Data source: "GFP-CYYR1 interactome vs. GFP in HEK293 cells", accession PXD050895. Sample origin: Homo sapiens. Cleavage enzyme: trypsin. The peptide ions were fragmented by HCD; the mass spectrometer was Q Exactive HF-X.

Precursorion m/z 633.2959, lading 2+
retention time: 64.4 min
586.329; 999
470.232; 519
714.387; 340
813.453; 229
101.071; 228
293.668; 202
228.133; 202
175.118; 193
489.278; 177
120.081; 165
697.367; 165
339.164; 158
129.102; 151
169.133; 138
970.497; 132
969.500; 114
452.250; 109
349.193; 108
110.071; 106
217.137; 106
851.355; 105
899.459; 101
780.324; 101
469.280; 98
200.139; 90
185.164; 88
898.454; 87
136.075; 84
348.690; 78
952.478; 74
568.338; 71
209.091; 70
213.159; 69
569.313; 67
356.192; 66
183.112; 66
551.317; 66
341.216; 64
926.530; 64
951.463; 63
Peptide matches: {"LMNFM(ox)YFQR": "50%", "GEGARGEM(ox)MRR": "10%", "LM(ox)NFMYFQR": "5%"}
Peak identities (best match):
586.329; 999 [n/a]
470.232; 519 [n/a]
714.387; 340 [n/a]
813.453; 229 [n/a]
101.071; 228 [immonium Q]
293.668; 202 [n/a]
228.133; 202 [n/a]
175.118; 193 [y(1)]
489.278; 177 [n/a]
120.081; 165 [immonium F]
697.367; 165 [n/a]
339.164; 158 [n/a]
129.102; 151 [n/a]
169.133; 138 [n/a]
970.497; 132 [n/a]
969.500; 114 [n/a]
452.250; 109 [n/a]
349.193; 108 [n/a]
110.071; 106 [n/a]
217.137; 106 [a(2)]
851.355; 105 [n/a]
899.459; 101 [n/a]
780.324; 101 [n/a]
469.280; 98 [n/a]
200.139; 90 [n/a]
185.164; 88 [n/a]
898.454; 87 [n/a]
136.075; 84 [immonium Y]
348.690; 78 [n/a]
952.478; 74 [n/a]
568.338; 71 [n/a]
209.091; 70 [n/a]
213.159; 69 [n/a]
569.313; 67 [n/a]
356.192; 66 [n/a]
183.112; 66 [n/a]
551.317; 66 [n/a]
341.216; 64 [n/a]
926.530; 64 [n/a]
951.463; 63 [n/a]